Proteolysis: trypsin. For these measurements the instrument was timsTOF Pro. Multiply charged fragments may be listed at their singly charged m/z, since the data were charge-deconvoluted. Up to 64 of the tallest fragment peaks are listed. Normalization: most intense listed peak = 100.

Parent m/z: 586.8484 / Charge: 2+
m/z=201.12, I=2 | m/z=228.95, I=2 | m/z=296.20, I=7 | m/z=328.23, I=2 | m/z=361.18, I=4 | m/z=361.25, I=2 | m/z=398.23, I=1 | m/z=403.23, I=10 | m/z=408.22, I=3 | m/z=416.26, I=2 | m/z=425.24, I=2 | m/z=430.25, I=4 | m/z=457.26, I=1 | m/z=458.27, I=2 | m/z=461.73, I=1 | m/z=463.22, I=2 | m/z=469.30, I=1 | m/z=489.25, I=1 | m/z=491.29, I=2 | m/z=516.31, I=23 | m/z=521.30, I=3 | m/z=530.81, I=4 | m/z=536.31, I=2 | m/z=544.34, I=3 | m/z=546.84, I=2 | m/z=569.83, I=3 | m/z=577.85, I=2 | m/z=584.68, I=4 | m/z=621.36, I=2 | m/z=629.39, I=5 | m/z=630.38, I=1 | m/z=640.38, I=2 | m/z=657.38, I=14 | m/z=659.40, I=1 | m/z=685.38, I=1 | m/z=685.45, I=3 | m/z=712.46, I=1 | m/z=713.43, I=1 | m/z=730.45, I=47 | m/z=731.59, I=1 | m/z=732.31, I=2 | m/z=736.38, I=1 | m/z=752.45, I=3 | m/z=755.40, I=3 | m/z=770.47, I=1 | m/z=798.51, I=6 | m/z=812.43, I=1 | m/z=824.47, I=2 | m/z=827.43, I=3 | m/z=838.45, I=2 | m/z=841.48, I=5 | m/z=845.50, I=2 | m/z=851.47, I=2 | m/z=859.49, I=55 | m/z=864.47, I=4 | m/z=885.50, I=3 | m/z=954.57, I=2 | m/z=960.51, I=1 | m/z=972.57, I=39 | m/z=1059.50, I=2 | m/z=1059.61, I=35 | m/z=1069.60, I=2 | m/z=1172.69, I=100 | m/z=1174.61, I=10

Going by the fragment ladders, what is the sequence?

The precursor's neutral mass is 1171.682 Da, given m/z 586.8484 and charge 2+.

Take water plus a proton (19.018) as the start and read the y series from the C-terminus:
y? 403.23: +384.21 = an unresolved gap
y? 516.31: +113.08 = L/I
y? 730.45: +214.14 = a gap that fits L/I + T (order open)
y? 859.49: +129.04 = E
y? 972.57: +113.08 = L/I
y? 1059.61: +87.04 = S
How far from the last y ion to MH+? 113.08 = L/I

b series, reading in from the N-terminus, initial value a proton (1.007):
b2 201.12: +200.11 = a gap that fits L/I + S, or T + V (order open)
b? 657.38: +456.26 = an unresolved gap
b? 770.47: +113.09 = L/I
b? 885.50: +115.03 = D
(MH+ - H2O) less the final b ion: 269.18 = a gap that fits L/I + R (order open)

These steps get as far as LSLE{214.14}LD{269.18}, leaving the gaps open. Any L could be I.

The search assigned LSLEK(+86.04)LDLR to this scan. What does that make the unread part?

214.14: K(+86.04), 214.132 by calculation
269.18: LR, 269.185 by calculation
Whole peptide: calculated 1171.681 Da, measured 1171.682.

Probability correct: 90%
Assignments: y3 = 403.23, y4 = 516.31, y5 = 730.45, y6 = 859.49, y6²⁺ = 430.25, y7 = 972.57, y8 = 1059.61, b2 = 201.12, b5 = 657.38, b6 = 770.47, b7 = 885.50, y6-H2O = 841.48, y7-H2O = 954.57, y8-H2O²⁺ = 521.30, b3-H2O = 296.20, b4-H2O = 425.24, b6-H2O = 752.45, a5 = 629.39, prec-H2O²⁺ = 577.85, prec = 1172.69